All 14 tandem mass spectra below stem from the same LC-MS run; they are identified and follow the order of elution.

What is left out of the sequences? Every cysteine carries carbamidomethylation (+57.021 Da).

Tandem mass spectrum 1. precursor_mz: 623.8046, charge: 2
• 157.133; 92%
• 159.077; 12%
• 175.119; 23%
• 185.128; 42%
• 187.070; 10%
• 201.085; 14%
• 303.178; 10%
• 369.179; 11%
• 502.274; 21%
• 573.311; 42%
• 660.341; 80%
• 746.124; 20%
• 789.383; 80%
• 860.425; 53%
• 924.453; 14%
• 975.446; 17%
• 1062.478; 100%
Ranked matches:
1) ALSDAESAAQQR (99%)
Marked peaks:
• 157.133; 92% [a2]
• 159.077; 12% [int(SA)]
• 175.119; 23% [y1]
• 185.128; 42% [b2]
• 187.070; 10% [int(DA)]
• 201.085; 14% [int(AE)]
• 303.178; 10% [y2]
• 369.179; 11% [b4-H2O]
• 502.274; 21% [y4]
• 573.311; 42% [y5]
• 660.341; 80% [y6]
• 746.124; 20% [unknown]
• 789.383; 80% [y7]
• 860.425; 53% [y8]
• 924.453; 14% [unknown]
• 975.446; 17% [y9]
• 1062.478; 100% [y10]

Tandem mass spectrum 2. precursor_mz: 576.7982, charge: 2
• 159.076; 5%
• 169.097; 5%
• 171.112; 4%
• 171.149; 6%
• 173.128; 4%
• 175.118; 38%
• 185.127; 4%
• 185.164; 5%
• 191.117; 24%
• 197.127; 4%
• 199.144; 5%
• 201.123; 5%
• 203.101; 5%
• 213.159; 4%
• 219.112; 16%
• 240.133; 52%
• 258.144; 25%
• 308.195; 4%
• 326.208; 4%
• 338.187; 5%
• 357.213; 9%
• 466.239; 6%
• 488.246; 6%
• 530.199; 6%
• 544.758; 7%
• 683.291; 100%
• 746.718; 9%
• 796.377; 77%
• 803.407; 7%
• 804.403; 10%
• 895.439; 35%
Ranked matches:
1) GTVVLGCGAYR (99%)
Marked peaks:
• 159.076; 5% [b2]
• 169.097; 5% [unknown]
• 171.112; 4% [int(LG)]
• 171.149; 6% [int(VV-CO)]
• 173.128; 4% [int(TV-CO)]
• 175.118; 38% [y1]
• 185.127; 4% [unknown]
• 185.164; 5% [int(VL-CO)]
• 191.117; 24% [unknown]
• 197.127; 4% [unknown]
• 199.144; 5% [int(VV)]
• 201.123; 5% [int(TV)]
• 203.101; 5% [unknown]
• 213.159; 4% [int(VL)]
• 219.112; 16% [unknown]
• 240.133; 52% [b3-H2O]
• 258.144; 25% [b3]
• 308.195; 4% [unknown]
• 326.208; 4% [unknown]
• 338.187; 5% [unknown]
• 357.213; 9% [b4]
• 466.239; 6% [y4]
• 488.246; 6% [unknown]
• 530.199; 6% [unknown]
• 544.758; 7% [unknown]
• 683.291; 100% [y6]
• 746.718; 9% [unknown]
• 796.377; 77% [y7]
• 803.407; 7% [unknown]
• 804.403; 10% [unknown]
• 895.439; 35% [y8]

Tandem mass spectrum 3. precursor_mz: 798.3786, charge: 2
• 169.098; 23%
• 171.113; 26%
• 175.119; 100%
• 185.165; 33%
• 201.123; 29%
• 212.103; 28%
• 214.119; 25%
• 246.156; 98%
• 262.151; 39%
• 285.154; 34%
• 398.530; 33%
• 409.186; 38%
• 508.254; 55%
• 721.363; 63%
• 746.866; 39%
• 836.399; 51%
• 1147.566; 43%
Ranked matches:
1) IGNTGGM[Oxidation]LDNVVM[Oxidation]SR (99%)
Marked peaks:
• 169.098; 23% [unknown]
• 171.113; 26% [b2]
• 175.119; 100% [y1]
• 185.165; 33% [unknown]
• 201.123; 29% [unknown]
• 212.103; 28% [unknown]
• 214.119; 25% [int(NV)]
• 246.156; 98% [unknown]
• 262.151; 39% [y2]
• 285.154; 34% [b3]
• 398.530; 33% [unknown]
• 409.186; 38% [y3]
• 508.254; 55% [y4]
• 721.363; 63% [y6]
• 746.866; 39% [unknown]
• 836.399; 51% [y7]
• 1147.566; 43% [unknown]

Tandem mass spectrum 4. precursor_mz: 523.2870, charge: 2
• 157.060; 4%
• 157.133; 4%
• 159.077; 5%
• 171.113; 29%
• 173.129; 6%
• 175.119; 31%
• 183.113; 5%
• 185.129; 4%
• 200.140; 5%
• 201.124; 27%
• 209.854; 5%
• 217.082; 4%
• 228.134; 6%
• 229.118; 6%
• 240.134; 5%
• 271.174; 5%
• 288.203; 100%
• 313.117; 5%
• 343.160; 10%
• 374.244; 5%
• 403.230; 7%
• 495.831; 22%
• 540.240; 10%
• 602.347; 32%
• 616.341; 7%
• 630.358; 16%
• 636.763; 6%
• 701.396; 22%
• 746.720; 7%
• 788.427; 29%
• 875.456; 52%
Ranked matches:
1) GLSSANLDIR (99%)
Marked peaks:
• 157.060; 4% [unknown]
• 157.133; 4% [unknown]
• 159.077; 5% [int(SA)]
• 171.113; 29% [b2]
• 173.129; 6% [int(LS-CO)]
• 175.119; 31% [y1]
• 183.113; 5% [int(LS-H2O)]
• 185.129; 4% [unknown]
• 200.140; 5% [int(NL-CO)]
• 201.124; 27% [int(LS)]
• 209.854; 5% [unknown]
• 217.082; 4% [unknown]
• 228.134; 6% [int(NL)]
• 229.118; 6% [int(LD)]
• 240.134; 5% [b3-H2O]
• 271.174; 5% [y2-NH3]
• 288.203; 100% [y2]
• 313.117; 5% [unknown]
• 343.160; 10% [int(NLD)]
• 374.244; 5% [unknown]
• 403.230; 7% [y3]
• 495.831; 22% [unknown]
• 540.240; 10% [unknown]
• 602.347; 32% [unknown]
• 616.341; 7% [unknown]
• 630.358; 16% [y5]
• 636.763; 6% [unknown]
• 701.396; 22% [y6]
• 746.720; 7% [unknown]
• 788.427; 29% [y7]
• 875.456; 52% [y8]

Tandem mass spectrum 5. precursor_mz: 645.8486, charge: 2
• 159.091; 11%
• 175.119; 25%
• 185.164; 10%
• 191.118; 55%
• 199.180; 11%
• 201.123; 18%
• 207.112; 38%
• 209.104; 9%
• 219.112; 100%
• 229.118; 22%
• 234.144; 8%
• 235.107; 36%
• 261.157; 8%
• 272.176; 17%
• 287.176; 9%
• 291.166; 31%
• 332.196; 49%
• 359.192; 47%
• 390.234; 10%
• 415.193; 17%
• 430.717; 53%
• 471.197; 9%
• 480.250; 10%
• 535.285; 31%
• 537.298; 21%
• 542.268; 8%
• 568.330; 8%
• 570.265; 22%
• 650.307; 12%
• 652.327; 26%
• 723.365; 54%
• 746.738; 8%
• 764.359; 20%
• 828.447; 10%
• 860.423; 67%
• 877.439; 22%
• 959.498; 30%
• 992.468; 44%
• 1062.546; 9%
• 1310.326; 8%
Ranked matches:
1) AFIVHADFVGSK (99%)
Marked peaks:
• 159.091; 11% [unknown]
• 175.119; 25% [unknown]
• 185.164; 10% [unknown]
• 191.118; 55% [a2]
• 199.180; 11% [unknown]
• 201.123; 18% [unknown]
• 207.112; 38% [unknown]
• 209.104; 9% [int(HA)]
• 219.112; 100% [b2]
• 229.118; 22% [unknown]
• 234.144; 8% [y2]
• 235.107; 36% [unknown]
• 261.157; 8% [int(FI)]
• 272.176; 17% [unknown]
• 287.176; 9% [unknown]
• 291.166; 31% [y3]
• 332.196; 49% [b3]
• 359.192; 47% [unknown]
• 390.234; 10% [y4]
• 415.193; 17% [unknown]
• 430.717; 53% [y8²⁺]
• 471.197; 9% [int(HADF)]
• 480.250; 10% [y9²⁺]
• 535.285; 31% [unknown]
• 537.298; 21% [y5]
• 542.268; 8% [unknown]
• 568.330; 8% [unknown]
• 570.265; 22% [unknown]
• 650.307; 12% [unknown]
• 652.327; 26% [y6]
• 723.365; 54% [y7]
• 746.738; 8% [unknown]
• 764.359; 20% [unknown]
• 828.447; 10% [unknown]
• 860.423; 67% [y8]
• 877.439; 22% [unknown]
• 959.498; 30% [y9]
• 992.468; 44% [unknown]
• 1062.546; 9% [unknown]
• 1310.326; 8% [unknown]

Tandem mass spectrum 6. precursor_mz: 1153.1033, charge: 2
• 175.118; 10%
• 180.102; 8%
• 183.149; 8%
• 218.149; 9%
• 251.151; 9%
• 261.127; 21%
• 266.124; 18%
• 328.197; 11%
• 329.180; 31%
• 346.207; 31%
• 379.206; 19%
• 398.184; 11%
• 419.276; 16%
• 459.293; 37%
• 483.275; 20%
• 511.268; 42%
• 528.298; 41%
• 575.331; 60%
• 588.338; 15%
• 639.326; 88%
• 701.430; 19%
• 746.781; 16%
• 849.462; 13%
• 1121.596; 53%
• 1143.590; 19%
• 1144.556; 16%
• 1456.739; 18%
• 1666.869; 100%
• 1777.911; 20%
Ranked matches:
1) IM[Oxidation]IHQPLGGAQGQAADIEIQAK (90%)
Marked peaks:
• 175.118; 10% [unknown]
• 180.102; 8% [unknown]
• 183.149; 8% [unknown]
• 218.149; 9% [y2]
• 251.151; 9% [int(IH)]
• 261.127; 21% [b2]
• 266.124; 18% [int(HQ)]
• 328.197; 11% [y3-H2O]
• 329.180; 31% [y3-NH3]
• 346.207; 31% [y3]
• 379.206; 19% [int(IHQ)]
• 398.184; 11% [int(M[Oxidation]IH)]
• 419.276; 16% [unknown]
• 459.293; 37% [y4]
• 483.275; 20% [a4]
• 511.268; 42% [b4]
• 528.298; 41% [unknown]
• 575.331; 60% [b5-CH4SO]
• 588.338; 15% [y5]
• 639.326; 88% [b5]
• 701.430; 19% [unknown]
• 746.781; 16% [unknown]
• 849.462; 13% [b7]
• 1121.596; 53% [unknown]
• 1143.590; 19% [y11]
• 1144.556; 16% [unknown]
• 1456.739; 18% [y15]
• 1666.869; 100% [y17]
• 1777.911; 20% [y18-NH3]

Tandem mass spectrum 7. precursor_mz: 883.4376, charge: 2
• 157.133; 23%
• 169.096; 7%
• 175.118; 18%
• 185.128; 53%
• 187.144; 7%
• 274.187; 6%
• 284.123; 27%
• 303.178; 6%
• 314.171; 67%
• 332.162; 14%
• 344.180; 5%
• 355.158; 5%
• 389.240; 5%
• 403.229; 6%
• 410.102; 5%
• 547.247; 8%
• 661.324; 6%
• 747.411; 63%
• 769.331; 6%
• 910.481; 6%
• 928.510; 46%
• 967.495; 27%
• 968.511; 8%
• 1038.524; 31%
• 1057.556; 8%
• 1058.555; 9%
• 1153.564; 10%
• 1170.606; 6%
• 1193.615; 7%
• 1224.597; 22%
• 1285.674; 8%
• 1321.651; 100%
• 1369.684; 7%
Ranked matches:
1) LAEMPADAGYPAYLGAR (90%)
Marked peaks:
• 157.133; 23% [a2]
• 169.096; 7% [int(PA)]
• 175.118; 18% [y1]
• 185.128; 53% [b2]
• 187.144; 7% [unknown]
• 274.187; 6% [unknown]
• 284.123; 27% [int(PAD)]
• 303.178; 6% [y3]
• 314.171; 67% [b3]
• 332.162; 14% [int(YPA)]
• 344.180; 5% [unknown]
• 355.158; 5% [int(PADA)]
• 389.240; 5% [unknown]
• 403.229; 6% [unknown]
• 410.102; 5% [unknown]
• 547.247; 8% [unknown]
• 661.324; 6% [y13²⁺]
• 747.411; 63% [y7]
• 769.331; 6% [unknown]
• 910.481; 6% [y8]
• 928.510; 46% [unknown]
• 967.495; 27% [y9]
• 968.511; 8% [unknown]
• 1038.524; 31% [y10]
• 1057.556; 8% [unknown]
• 1058.555; 9% [unknown]
• 1153.564; 10% [y11]
• 1170.606; 6% [unknown]
• 1193.615; 7% [unknown]
• 1224.597; 22% [y12]
• 1285.674; 8% [unknown]
• 1321.651; 100% [y13]
• 1369.684; 7% [unknown]

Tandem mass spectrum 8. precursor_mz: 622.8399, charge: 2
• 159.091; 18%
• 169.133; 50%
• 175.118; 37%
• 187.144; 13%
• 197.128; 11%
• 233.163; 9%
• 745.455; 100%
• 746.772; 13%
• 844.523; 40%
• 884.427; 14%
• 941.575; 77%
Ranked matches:
1) DGMPVGLSVTLR (90%)
Marked peaks:
• 159.091; 18% [unknown]
• 169.133; 50% [int(PV-CO)]
• 175.118; 37% [y1]
• 187.144; 13% [unknown]
• 197.128; 11% [int(PV)]
• 233.163; 9% [unknown]
• 745.455; 100% [y7]
• 746.772; 13% [unknown]
• 844.523; 40% [y8]
• 884.427; 14% [unknown]
• 941.575; 77% [y9]

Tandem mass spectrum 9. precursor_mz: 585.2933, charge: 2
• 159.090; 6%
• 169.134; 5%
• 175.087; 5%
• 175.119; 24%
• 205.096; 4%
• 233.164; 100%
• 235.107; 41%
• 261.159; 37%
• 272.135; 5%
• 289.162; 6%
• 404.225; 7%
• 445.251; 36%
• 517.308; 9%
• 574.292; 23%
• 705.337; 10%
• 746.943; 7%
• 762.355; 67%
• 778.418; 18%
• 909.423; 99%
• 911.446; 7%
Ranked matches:
1) FLFGMEGVNR (99%)
Marked peaks:
• 159.090; 6% [unknown]
• 169.134; 5% [unknown]
• 175.087; 5% [unknown]
• 175.119; 24% [y1]
• 205.096; 4% [int(FG)]
• 233.164; 100% [a2]
• 235.107; 41% [unknown]
• 261.159; 37% [b2]
• 272.135; 5% [y2-NH3]
• 289.162; 6% [y2]
• 404.225; 7% [unknown]
• 445.251; 36% [y4]
• 517.308; 9% [unknown]
• 574.292; 23% [y5]
• 705.337; 10% [y6]
• 746.943; 7% [unknown]
• 762.355; 67% [y7]
• 778.418; 18% [unknown]
• 909.423; 99% [y8]
• 911.446; 7% [unknown]

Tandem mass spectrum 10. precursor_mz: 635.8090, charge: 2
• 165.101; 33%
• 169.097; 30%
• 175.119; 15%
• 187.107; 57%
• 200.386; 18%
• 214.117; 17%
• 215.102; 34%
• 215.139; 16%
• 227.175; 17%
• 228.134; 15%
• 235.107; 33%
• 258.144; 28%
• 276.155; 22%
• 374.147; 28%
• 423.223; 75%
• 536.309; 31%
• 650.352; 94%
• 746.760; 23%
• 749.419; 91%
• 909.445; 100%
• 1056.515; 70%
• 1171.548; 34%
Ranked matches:
1) VDFCVNLFEK (99%)
Marked peaks:
• 165.101; 33% [unknown]
• 169.097; 30% [unknown]
• 175.119; 15% [unknown]
• 187.107; 57% [a2]
• 200.386; 18% [unknown]
• 214.117; 17% [int(VN)]
• 215.102; 34% [b2]
• 215.139; 16% [unknown]
• 227.175; 17% [unknown]
• 228.134; 15% [int(NL)]
• 235.107; 33% [unknown]
• 258.144; 28% [y2-H2O]
• 276.155; 22% [y2]
• 374.147; 28% [int(CVN)]
• 423.223; 75% [y3]
• 536.309; 31% [y4]
• 650.352; 94% [y5]
• 746.760; 23% [unknown]
• 749.419; 91% [y6]
• 909.445; 100% [y7]
• 1056.515; 70% [y8]
• 1171.548; 34% [y9]

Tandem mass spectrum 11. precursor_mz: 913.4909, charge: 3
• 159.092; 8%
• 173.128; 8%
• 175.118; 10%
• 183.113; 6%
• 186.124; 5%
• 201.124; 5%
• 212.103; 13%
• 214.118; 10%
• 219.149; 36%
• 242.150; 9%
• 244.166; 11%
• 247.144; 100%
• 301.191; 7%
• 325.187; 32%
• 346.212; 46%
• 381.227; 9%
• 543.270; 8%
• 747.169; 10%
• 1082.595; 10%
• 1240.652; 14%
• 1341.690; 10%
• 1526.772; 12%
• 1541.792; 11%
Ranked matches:
1) VFVLPNLLTAEEATSADSSVVTLHPK (90%)
Marked peaks:
• 159.092; 8% [unknown]
• 173.128; 8% [int(VT-CO)]
• 175.118; 10% [unknown]
• 183.113; 6% [int(VT-H2O)]
• 186.124; 5% [unknown]
• 201.124; 5% [int(VT)]
• 212.103; 13% [int(PN)]
• 214.118; 10% [unknown]
• 219.149; 36% [a2]
• 242.150; 9% [unknown]
• 244.166; 11% [y2]
• 247.144; 100% [b2]
• 301.191; 7% [unknown]
• 325.187; 32% [int(LPN)]
• 346.212; 46% [b3]
• 381.227; 9% [y3]
• 543.270; 8% [unknown]
• 747.169; 10% [unknown]
• 1082.595; 10% [y10]
• 1240.652; 14% [y12]
• 1341.690; 10% [y13]
• 1526.772; 12% [unknown]
• 1541.792; 11% [y15]

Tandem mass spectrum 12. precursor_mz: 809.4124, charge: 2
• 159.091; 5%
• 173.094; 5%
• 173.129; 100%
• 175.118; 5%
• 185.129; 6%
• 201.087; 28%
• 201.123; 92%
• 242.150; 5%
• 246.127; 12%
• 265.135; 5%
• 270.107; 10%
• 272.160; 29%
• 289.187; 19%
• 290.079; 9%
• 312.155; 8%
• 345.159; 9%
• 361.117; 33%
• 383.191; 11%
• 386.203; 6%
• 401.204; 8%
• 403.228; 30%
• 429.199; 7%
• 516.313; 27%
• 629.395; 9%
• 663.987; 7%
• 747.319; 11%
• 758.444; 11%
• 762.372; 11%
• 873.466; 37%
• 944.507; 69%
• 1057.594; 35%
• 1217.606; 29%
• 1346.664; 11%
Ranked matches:
1) TVAECLADELINAAK (99%)
Marked peaks:
• 159.091; 5% [unknown]
• 173.094; 5% [int(AE-CO)]
• 173.129; 100% [a2]
• 175.118; 5% [unknown]
• 185.129; 6% [int(LA)]
• 201.087; 28% [int(AE)]
• 201.123; 92% [b2]
• 242.150; 5% [unknown]
• 246.127; 12% [unknown]
• 265.135; 5% [unknown]
• 270.107; 10% [unknown]
• 272.160; 29% [b3]
• 289.187; 19% [y3]
• 290.079; 9% [int(EC)]
• 312.155; 8% [unknown]
• 345.159; 9% [int(CLA)]
• 361.117; 33% [int(AEC)]
• 383.191; 11% [b4-H2O]
• 386.203; 6% [y4-NH3]
• 401.204; 8% [b4]
• 403.228; 30% [y4]
• 429.199; 7% [int(LADE)]
• 516.313; 27% [y5]
• 629.395; 9% [y6]
• 663.987; 7% [unknown]
• 747.319; 11% [unknown]
• 758.444; 11% [y7]
• 762.372; 11% [unknown]
• 873.466; 37% [y8]
• 944.507; 69% [y9]
• 1057.594; 35% [y10]
• 1217.606; 29% [y11]
• 1346.664; 11% [y12]

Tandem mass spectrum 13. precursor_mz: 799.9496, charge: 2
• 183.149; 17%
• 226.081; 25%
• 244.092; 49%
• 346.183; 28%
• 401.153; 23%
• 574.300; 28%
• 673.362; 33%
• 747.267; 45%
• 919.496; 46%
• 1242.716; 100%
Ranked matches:
1) ENLPLLFVVIDNGR (90%)
Marked peaks:
• 183.149; 17% [unknown]
• 226.081; 25% [b2-H2O]
• 244.092; 49% [b2]
• 346.183; 28% [y3]
• 401.153; 23% [unknown]
• 574.300; 28% [unknown]
• 673.362; 33% [y6]
• 747.267; 45% [unknown]
• 919.496; 46% [y8]
• 1242.716; 100% [y11]

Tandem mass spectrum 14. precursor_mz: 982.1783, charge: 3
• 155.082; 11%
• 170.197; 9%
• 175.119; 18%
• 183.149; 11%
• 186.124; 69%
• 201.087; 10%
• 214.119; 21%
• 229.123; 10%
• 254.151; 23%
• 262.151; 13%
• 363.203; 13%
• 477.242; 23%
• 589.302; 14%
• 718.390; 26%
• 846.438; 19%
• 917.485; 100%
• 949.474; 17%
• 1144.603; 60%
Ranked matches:
1) NVPGVLGM[Oxidation]ITTLLGDM[Oxidation]GVNIAQQLNTSR (90%)
Marked peaks:
• 155.082; 11% [int(PG)]
• 170.197; 9% [unknown]
• 175.119; 18% [y1]
• 183.149; 11% [unknown]
• 186.124; 69% [a2]
• 201.087; 10% [unknown]
• 214.119; 21% [b2]
• 229.123; 10% [unknown]
• 254.151; 23% [int(VPG)]
• 262.151; 13% [y2]
• 363.203; 13% [y3]
• 477.242; 23% [y4]
• 589.302; 14% [unknown]
• 718.390; 26% [y6]
• 846.438; 19% [y7]
• 917.485; 100% [y8]
• 949.474; 17% [unknown]
• 1144.603; 60% [y10]

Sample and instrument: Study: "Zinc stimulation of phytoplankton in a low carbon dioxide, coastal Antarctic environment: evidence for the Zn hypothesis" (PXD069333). Shipboard incubation experiments with natural coastal Antarctic phytoplankton communities tested whether zinc, iron and vitamin B12 limit growth. Seawater was amended with iron, zinc, B12, combinations, or the iron chelator desferrioxamine B, and the biomass was analysed by metaproteomics to detect zinc and iron stress proteins. The digesting enzyme was trypsin. Spectrometer: Orbitrap Fusion.